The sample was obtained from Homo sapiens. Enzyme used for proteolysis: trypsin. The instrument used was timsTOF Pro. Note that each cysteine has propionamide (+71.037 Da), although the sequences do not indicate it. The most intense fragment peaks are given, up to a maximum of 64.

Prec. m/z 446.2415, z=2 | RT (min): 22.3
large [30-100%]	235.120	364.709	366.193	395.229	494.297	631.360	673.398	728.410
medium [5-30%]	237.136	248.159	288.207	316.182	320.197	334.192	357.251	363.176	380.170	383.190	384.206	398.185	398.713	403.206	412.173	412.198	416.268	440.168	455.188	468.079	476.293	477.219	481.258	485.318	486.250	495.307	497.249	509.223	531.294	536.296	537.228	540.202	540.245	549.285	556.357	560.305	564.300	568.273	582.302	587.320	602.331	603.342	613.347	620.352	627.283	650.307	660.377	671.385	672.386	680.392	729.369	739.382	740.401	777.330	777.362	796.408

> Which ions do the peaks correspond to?
248.159 (y2 +TK), 395.229 (y3 +F), 494.297 (y4 +V), 631.360 (y5 +H), 316.182 (y5++), 728.410 (y6 +P), 364.709 (y6++), 398.185 (b3 +YPH), 497.249 (b4 +V), 476.293 (y4-H2O), 613.347 (y5-H2O), 380.170 (b3-H2O), 384.206 (HVF internal), 481.258 (PHVF internal), 582.302 (PHVFT internal)

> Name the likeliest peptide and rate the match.
YPHVFTK, probability 0.98